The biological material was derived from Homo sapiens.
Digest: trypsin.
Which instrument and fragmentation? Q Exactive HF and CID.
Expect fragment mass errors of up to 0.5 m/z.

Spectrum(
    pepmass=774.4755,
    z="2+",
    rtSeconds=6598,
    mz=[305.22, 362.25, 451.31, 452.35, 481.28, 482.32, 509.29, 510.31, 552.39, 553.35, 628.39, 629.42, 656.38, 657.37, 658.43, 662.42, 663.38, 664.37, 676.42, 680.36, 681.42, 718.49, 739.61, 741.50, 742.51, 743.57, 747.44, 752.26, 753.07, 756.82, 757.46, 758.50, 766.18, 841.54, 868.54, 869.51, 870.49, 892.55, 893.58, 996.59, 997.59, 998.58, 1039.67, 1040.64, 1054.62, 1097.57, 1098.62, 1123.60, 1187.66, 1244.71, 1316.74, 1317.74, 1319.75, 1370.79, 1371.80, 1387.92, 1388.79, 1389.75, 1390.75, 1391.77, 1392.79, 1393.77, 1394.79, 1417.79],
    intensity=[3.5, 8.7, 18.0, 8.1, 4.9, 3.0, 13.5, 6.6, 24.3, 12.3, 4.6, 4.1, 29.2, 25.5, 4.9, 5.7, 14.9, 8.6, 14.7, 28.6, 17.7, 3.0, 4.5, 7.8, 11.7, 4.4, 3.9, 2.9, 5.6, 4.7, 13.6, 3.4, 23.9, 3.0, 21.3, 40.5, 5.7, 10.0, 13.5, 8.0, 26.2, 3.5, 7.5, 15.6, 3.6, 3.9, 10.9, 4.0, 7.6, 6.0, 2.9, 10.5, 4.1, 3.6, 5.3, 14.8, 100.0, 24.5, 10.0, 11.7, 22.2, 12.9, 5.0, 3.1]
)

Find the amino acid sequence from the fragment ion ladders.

Precursor record: m/z 774.4755 | charge 2+ | neutral mass 1546.936 Da.

y ladder as read from the C-terminus, with water plus a proton (19.018) as the base:
y1 451.31: +432.29 = K(+304.21)
y2 552.39: +101.08 = T
y3 680.36: +127.97 = Q
y5 892.55: +212.19 = a gap that fits D + P, or L/I + V (order open)
y6 1039.67: +147.12 = F
What remains between the final y ion and the whole peptide (MH+)? 508.27 = a gap that fits F + G, or G + M(+15.99), after taking off the terminal +304.21 (order open)

The b ions, taken from the N-terminus, build up from a proton (1.007):
b1 362.25: +361.24 = G with the terminal +304.21
b2 509.29: +147.04 = F
b3 656.38: +147.09 = F
b5 868.54: +212.16 = a gap that fits D + P, or L/I + V (order open)
b6 996.59: +128.05 = Q
b7 1097.57: +100.98 = T
From the final b ion to the whole peptide (MH+ minus water): 432.36 = K(+304.21)

Combined: [TMTpro]-GFF(212.16 Da)QTK[TMTpro]. These steps give only the mass of each gap.

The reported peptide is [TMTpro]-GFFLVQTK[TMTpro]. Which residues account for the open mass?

The gap of 212.16 is LV, calculated 212.152.
Total: 1546.937 Da calculated, 1546.936 Da from the precursor.

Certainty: very strong, 99%
Matched peaks: 362.25 (b1) | 451.31 (y1) | 481.28 (a2) | 509.29 (b2) | 552.39 (y2) | 628.39 (a3) | 656.38 (b3) | 662.42 (y3-H2O) | 663.38 (y3-NH3) | 680.36 (y3) | 741.50 (a4) | 868.54 (b5) | 892.55 (y5) | 996.59 (b6) | 1039.67 (y6) | 1097.57 (b7)